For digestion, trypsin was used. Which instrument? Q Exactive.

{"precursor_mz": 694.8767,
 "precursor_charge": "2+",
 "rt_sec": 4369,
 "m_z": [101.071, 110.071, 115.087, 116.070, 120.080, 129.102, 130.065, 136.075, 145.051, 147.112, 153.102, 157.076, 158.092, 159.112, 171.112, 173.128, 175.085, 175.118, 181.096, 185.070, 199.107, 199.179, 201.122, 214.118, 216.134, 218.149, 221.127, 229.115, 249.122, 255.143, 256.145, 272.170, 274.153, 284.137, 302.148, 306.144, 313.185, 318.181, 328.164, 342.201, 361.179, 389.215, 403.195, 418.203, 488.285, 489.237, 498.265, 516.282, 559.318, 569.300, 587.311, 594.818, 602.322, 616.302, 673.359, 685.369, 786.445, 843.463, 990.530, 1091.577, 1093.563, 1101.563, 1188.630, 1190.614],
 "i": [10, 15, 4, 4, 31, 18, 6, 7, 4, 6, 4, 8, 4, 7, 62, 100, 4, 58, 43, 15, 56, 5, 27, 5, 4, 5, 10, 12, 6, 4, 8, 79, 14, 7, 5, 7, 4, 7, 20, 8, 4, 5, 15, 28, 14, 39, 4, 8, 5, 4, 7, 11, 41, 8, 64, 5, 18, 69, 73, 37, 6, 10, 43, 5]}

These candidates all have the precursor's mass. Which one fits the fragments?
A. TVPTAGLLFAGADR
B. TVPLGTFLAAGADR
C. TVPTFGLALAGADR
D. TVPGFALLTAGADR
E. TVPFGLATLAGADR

(C)
Matching b and y ions: 9 for A, 9 for B, 13 for C, 8 for D and 9 for E.

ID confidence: confident
Matched peaks: imm. F = 120.080 | y1-NH3 = 158.092 | internal-GL = 171.112 | a2 = 173.128 | y1 = 175.118 | internal-PT-H2O = 181.096 | internal-PT = 199.107 | b2 = 201.122 | internal-TF-CO = 221.127 | internal-TF = 249.122 | internal-TFG = 306.144 | internal-ALAG = 313.185 | internal-FGL = 318.181 | y3 = 361.179 | internal-FGLA = 389.215 | internal-PTFG = 403.195 | y4 = 418.203 | y5 = 489.237 | internal-PTFGL = 516.282 | internal-PTFGLA = 587.311 | y12^2 = 594.818 | y6 = 602.322 | y7 = 673.359 | y8 = 786.445 | y9 = 843.463 | y10 = 990.530 | y11 = 1091.577 | y12 = 1188.630